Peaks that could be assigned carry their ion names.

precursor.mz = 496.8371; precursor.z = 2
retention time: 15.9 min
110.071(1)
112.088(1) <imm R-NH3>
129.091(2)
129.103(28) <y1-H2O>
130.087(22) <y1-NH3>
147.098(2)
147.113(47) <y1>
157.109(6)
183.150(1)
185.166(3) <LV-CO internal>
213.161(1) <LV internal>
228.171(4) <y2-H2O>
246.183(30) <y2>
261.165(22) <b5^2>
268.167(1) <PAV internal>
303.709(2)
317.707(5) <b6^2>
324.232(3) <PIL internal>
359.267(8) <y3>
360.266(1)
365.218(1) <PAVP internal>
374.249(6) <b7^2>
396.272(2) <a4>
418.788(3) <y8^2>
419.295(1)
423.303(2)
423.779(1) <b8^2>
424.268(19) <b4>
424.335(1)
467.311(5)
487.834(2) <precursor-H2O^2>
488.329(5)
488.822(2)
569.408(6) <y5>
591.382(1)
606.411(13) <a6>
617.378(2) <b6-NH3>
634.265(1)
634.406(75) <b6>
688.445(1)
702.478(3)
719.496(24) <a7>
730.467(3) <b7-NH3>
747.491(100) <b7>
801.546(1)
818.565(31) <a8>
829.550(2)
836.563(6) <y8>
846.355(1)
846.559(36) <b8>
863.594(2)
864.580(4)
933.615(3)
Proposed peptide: RPAVPILVK (almost certain, 99%)
Mods: none; Calculated monoisotopic mass: 991.6542 Da; Error: +5.4 ppm; Explained intensity: 91%; Cleavages seen: 6 of 8; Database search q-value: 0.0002; Source protein: Glutamine--fructose-6-phosphate aminotransferase [isomerizing] (glmS, A0A8S0VW29); Position in protein: 11-19; Precursor neutral mass: 991.660 Da

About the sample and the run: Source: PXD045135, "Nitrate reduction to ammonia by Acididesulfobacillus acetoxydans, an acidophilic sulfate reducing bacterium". Origin (species): Acididesulfobacillus acetoxydans. Recorded for this sample: strain: DSM 29876; material: cells; medium: anoxic basal medium with glycerol and yeast extract; time: mid-exponential phase; treatment: nitrate as electron acceptor (20 mM nitrate). Digestion enzyme: trypsin. Mass spectrometer: Orbitrap Exploris 480. Fragmentation method: HCD.